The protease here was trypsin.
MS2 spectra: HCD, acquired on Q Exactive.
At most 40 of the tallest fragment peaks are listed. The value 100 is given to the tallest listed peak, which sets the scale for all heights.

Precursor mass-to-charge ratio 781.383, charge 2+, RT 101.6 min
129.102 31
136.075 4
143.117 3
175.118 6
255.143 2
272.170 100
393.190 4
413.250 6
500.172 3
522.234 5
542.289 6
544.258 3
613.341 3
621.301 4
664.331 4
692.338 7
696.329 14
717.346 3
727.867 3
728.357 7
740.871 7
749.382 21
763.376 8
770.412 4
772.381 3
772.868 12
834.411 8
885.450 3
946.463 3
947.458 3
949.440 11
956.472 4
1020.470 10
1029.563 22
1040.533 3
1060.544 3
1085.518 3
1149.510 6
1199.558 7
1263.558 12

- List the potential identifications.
  GLKNEADAAAVEAM[Oxidation]R
Confidence: 0.99

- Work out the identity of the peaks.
  y(1)	175.118
y(3)	393.190
y(4)	522.234
y(5)	621.301
y(6)	692.338
y(7)	763.376
y(8)	834.411
y(9)	949.440
y(10)	1020.470
y(11)	1149.510
y(12)	1263.558
y(13)++	696.329
b(4)	413.250
b(5)	542.289
b(7)	728.357
b(11)	1040.533
y(8)-CH4SO	770.412
y(10)-CH4SO	956.472
y(11)-CH4SO	1085.518
y(12)-CH4SO	1199.558
y(13)-CH4SO++	664.331
a(2)	143.117
parent-CH4SO++	749.382
parent-H2O++	772.381
parent-NH3++	772.868

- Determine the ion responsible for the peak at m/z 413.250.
  m/z 413.250 corresponds to b(4), i.e. the first 4 residues (GLKN), charge 1+.

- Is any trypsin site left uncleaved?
  Total missed: 1 (after K3).

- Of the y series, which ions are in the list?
  y1, y3, y4, y5, y6, y7, y8, y9, y10, y11, y12 and y13.

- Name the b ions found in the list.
  b4, b5, b7 and b11.